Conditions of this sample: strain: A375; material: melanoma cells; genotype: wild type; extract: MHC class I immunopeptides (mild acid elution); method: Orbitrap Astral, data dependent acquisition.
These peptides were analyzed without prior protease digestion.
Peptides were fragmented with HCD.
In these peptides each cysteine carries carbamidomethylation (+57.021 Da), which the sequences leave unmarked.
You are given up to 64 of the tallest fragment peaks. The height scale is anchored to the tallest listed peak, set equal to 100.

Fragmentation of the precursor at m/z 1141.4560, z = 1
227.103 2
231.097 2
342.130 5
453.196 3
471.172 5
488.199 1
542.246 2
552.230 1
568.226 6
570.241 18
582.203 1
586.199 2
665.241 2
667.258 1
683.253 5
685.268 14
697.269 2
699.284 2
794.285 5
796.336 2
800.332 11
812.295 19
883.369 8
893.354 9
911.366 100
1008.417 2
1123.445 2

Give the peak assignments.
231.097 y2 +PD; 800.332 y7; 342.130 b3 +DPE; 568.226 b5 +PE; 683.253 b6 +D; 812.295 b7 +E; 911.366 b8 +V; 1008.417 b9 +P; 685.268 y6-H2O; 665.241 b6-H2O; 794.285 b7-H2O; 893.354 b8-H2O; 883.369 a8; 1123.445 prec-H2O; 227.103 internal PE; 453.196 internal PEPE; 471.172 internal EPED; 570.241 internal PEDEV; 697.269 internal PEPEDE

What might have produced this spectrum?
DPEPEDEVPD, probability 0.99

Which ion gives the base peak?
At m/z 911.366 the ion is b8, which denotes the first 8 residues (DPEPEDEV), charge 1+.

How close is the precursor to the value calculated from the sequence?
Theoretical m/z 1141.4532; mass error +2.5 ppm.

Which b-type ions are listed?
b3, b5, b6, b7, b8 and b9.